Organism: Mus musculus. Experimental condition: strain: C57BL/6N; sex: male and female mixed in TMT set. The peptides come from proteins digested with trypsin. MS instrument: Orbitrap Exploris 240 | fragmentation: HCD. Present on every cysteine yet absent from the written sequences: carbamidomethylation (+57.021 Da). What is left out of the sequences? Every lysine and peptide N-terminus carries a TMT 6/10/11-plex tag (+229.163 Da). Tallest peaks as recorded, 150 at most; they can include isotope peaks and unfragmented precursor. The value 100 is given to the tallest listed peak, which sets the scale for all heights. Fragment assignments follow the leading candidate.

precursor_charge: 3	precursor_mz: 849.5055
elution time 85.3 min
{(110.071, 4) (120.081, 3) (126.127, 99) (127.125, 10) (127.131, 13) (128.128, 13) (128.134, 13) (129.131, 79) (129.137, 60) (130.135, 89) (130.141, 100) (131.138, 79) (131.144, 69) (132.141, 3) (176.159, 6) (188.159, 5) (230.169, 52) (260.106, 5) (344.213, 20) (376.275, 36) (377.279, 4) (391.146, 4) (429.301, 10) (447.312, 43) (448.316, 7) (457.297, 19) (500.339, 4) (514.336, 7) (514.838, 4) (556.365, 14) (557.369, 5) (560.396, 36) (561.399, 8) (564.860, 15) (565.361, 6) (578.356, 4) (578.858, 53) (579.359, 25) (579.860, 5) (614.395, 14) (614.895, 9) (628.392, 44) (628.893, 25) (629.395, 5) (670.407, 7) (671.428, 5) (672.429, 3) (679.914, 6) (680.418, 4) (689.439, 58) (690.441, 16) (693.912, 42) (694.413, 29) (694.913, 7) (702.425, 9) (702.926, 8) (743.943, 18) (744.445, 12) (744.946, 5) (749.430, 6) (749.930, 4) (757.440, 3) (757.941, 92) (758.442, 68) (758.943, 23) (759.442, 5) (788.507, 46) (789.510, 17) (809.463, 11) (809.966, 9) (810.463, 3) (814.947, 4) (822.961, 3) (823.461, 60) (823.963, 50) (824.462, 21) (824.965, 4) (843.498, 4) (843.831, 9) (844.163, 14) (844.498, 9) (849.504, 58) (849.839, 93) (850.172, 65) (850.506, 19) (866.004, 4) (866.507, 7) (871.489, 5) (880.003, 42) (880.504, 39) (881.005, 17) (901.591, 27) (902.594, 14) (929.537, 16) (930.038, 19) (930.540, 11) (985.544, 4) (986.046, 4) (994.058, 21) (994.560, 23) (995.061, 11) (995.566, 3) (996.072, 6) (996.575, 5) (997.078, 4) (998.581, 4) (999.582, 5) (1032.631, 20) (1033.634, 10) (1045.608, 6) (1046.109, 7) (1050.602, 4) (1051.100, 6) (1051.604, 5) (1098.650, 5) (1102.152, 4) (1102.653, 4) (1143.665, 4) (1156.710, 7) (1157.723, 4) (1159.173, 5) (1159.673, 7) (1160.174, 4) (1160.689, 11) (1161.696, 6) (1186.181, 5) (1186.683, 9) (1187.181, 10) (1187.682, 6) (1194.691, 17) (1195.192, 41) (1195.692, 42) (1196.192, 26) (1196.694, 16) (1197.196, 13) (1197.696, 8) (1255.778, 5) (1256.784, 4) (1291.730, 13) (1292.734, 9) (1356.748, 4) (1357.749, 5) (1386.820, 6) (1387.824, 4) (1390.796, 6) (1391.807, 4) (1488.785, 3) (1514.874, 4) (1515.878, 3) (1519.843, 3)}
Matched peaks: 376.275 = y1 +K, 447.312 = y2 +A, 560.396 = y3 +L, 689.439 = y4 +E, 788.507 = y5 +V, 901.591 = y6 +L, 1032.631 = y7 +M, 1160.689 = y8 +Q, 1291.730 = y9 +M, 1390.796 = y10 +V, 1519.843 = y11 +E, 1045.608 = y14++ +VNK, 1102.152 = y15++ +L, 344.213 = b1 +N, 457.297 = b2 +L, 556.365 = b3 +V, 670.407 = b4 +N, 514.336 = b5++ +K, 1156.710 = b6 +E, 578.858 = b6++, 1255.778 = b7 +V, 628.392 = b7++, 1386.820 = b8 +M, 693.912 = b8++, 1514.874 = b9 +Q, 757.941 = b9++, 823.461 = b10++ +M, 880.003 = b11++ +L, 929.537 = b12++ +V, 994.058 = b13++ +E, 1050.602 = b14++ +L, 671.428 = y4-H2O, 1143.665 = y8-NH3, 749.430 = b9-NH3++, 814.947 = b10-NH3++, 871.489 = b11-NH3++, 985.544 = b13-NH3++, 429.301 = a2, 843.498 = p-H2O+++, 843.831 = p-NH3+++, 849.504 = p+++, 260.106 = MQ internal, 391.146 = MQM internal, 230.169 = intact tag, 126.127 = reporter ion, 127.125 = reporter ion, 127.131 = reporter ion, 128.128 = reporter ion, 128.134 = reporter ion, 129.131 = reporter ion, 129.137 = reporter ion, 130.135 = reporter ion, 130.141 = reporter ion, 131.138 = reporter ion, 131.144 = reporter ion, 132.141 = reporter ion isotope, 377.279 = y1 isotope, 448.316 = y2 isotope, 514.838 = b5++ isotope, 557.369 = b3 isotope, 561.399 = y3 isotope, 579.359 = b6++ isotope, 579.860 = b6++ 2nd isotope, 628.893 = b7++ isotope, 629.395 = b7++ 2nd isotope, 672.429 = y4-H2O isotope, 690.441 = y4 isotope, 694.413 = b8++ isotope, 694.913 = b8++ 2nd isotope, 749.930 = b9-NH3++ isotope, 758.442 = b9++ isotope, 758.943 = b9++ 2nd isotope, 759.442 = b9++ 3rd isotope, 789.510 = y5 isotope, 823.963 = b10++ isotope, 824.462 = b10++ 2nd isotope, 824.965 = b10++ 3rd isotope, 844.163 = p-NH3+++ isotope, 844.498 = p-NH3+++ 2nd isotope, 849.839 = p+++ isotope, 850.172 = p+++ 2nd isotope, 850.506 = p+++ 3rd isotope, 880.504 = b11++ isotope, 881.005 = b11++ 2nd isotope, 902.594 = y6 isotope, 930.038 = b12++ isotope, 930.540 = b12++ 2nd isotope, 986.046 = b13-NH3++ isotope, 994.560 = b13++ isotope, 995.061 = b13++ 2nd isotope, 995.566 = b13++ 3rd isotope, 1033.634 = y7 isotope, 1046.109 = y14++ isotope, 1051.100 = b14++ isotope, 1051.604 = b14++ 2nd isotope, 1102.653 = y15++ isotope, 1157.723 = b6 isotope, 1161.696 = y8 isotope, 1256.784 = b7 isotope, 1292.734 = y9 isotope, 1387.824 = b8 isotope, 1391.807 = y10 isotope, 1515.878 = b9 isotope
Call: NLVNKEVMQMLVELAK
Confidence in the match: 0.99
Mods: only the fixed ones
Monoisotopic mass: 2545.4944 Da
Mass error: +0.1 ppm
Explained intensity: 85%
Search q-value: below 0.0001
Precursor neutral mass: 2545.495 Da
Residues the ladder does not order: none